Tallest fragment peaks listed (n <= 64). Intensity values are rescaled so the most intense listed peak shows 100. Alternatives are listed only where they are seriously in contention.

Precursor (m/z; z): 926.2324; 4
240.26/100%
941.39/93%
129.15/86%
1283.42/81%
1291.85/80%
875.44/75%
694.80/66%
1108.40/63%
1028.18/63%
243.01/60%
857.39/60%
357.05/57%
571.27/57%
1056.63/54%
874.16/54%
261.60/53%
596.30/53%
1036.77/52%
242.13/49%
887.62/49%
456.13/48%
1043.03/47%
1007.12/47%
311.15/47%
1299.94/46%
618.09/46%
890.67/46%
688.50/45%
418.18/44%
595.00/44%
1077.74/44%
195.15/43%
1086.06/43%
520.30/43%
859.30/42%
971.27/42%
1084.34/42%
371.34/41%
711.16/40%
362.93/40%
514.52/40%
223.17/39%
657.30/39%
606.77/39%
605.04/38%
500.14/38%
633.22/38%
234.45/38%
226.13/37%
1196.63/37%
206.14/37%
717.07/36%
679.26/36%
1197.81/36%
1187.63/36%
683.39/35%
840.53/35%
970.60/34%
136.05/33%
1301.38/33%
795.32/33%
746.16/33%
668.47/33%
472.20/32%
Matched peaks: immonium Y at 136.05, y5 or b5 at 571.27, y8 at 857.39, b8 at 941.39, y9 at 970.60, y19++ at 1086.06, y11 at 1196.63
Ranked matches:
1) EKIEAELQDIC(cam)SDVLELLDKYLILNATHAESK via the M+1 peak	70%
2) other	30%
Neutral mass: 3700.900 Da (M+1 peak)

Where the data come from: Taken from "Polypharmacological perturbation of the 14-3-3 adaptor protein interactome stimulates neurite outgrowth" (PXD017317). Derived from Rattus norvegicus. Experimental condition: material: cortical neuron lysate; time: 7 days in vitro; extract: GST-14-3-3 epsilon pull-down. Protease used: trypsin. MS instrument: Orbitrap Fusion. MS2 resolution: low (0.5 m/z tolerance).